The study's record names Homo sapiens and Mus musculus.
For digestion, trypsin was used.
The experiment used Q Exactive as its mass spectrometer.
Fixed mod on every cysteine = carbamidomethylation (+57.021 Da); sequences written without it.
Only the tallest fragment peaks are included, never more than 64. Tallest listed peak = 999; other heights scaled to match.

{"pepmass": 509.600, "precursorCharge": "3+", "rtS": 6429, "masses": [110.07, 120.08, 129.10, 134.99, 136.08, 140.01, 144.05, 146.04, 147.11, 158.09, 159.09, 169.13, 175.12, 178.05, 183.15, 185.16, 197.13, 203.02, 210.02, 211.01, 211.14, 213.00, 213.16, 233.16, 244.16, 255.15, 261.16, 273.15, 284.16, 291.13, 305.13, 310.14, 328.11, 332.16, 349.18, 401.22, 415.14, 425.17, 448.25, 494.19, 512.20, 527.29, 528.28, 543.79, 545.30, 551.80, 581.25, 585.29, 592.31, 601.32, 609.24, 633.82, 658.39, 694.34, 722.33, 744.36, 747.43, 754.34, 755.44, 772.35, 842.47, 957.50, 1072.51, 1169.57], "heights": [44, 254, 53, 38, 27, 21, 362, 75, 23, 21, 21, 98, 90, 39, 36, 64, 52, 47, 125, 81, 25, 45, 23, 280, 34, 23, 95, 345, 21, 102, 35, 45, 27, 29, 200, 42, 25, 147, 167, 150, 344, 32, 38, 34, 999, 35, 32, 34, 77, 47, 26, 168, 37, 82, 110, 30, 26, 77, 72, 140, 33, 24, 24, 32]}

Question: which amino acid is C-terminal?
Arginine [R].

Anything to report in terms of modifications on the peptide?
No modification to report.

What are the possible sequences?
LFPPDDSPLPVSSR
ID confidence: 0.99
Not ruled out: nothing close

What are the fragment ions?
120.08 imm(F)
158.09 y1-NH3
169.13 PV-CO internal
175.12 y1
183.15 PL-CO internal
197.13 PV internal
211.14 PL internal
233.16 a2
261.16 b2
273.15 y5++
284.16 PVS internal
310.14 PPD internal
328.11 PDD internal
332.16 y3-NH3
349.18 y3
415.14 PDDS internal
425.17 PPDD internal
448.25 y4
512.20 PPDDS internal
527.29 y5-H2O
528.28 y5-NH3
545.30 y5
585.29 y11++
633.82 y12++
658.39 y6
744.36 a7
754.34 b7-H2O
755.44 y7
772.35 b7
842.47 y8
957.50 y9
1072.51 y10
1169.57 y11

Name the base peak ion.
Ion: y5. m/z: 545.30. Corresponds to the last 5 residues (PVSSR), charge 1+.

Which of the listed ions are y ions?
y1, y3, y4, y5, y6, y7, y8, y9, y10, y11 and y12.

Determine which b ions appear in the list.
b2 and b7.

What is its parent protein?
Serine/arginine-rich splicing factor 11 (SRSF11, Q05519, Homo sapiens), residues 64 to 77; number of other genes with the same peptide: 1.